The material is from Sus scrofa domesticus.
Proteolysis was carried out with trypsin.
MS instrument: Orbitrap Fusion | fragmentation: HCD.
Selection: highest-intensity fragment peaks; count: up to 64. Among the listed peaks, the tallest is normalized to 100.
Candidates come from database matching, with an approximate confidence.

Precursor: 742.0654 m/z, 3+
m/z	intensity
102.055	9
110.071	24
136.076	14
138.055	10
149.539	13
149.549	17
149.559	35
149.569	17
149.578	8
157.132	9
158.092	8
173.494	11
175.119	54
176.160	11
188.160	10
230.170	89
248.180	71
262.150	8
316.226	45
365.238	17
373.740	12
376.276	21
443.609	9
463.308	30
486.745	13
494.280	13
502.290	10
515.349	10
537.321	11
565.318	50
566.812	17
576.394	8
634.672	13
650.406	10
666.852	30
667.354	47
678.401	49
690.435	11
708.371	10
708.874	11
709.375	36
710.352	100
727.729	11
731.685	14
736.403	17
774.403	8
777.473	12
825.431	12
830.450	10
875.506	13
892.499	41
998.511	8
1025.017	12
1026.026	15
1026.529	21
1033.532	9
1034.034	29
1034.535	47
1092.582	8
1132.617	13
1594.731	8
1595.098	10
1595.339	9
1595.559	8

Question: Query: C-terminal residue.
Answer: Arginine (R)

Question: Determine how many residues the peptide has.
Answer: It has 15 residues.

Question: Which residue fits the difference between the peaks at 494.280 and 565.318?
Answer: The match is alanine (A): gap 71.038, residue mass 71.037.

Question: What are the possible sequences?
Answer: [TMT6plex]-YTALVDAEEQEDVK[TMT6plex]R
Posterior probability: 99%

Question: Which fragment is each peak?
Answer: 102.055: immonium E, 136.076: immonium Y, 158.092: y1-NH3, 175.119: y1, 230.170: cleaved tag, 316.226: y3^2, 365.238: a1, 373.740: y4^2, 494.280: b2, 502.290: y6^2, 515.349: y2-NH3, 537.321: a3, 565.318: b3, 566.812: y7^2, 650.406: a4, 666.852: y9^2, 667.354: y9^2 iso1, 678.401: b4, 777.473: b5, 830.450: y12^2, 875.506: y5, 892.499: b6, 1092.582: b8, 1132.617: y7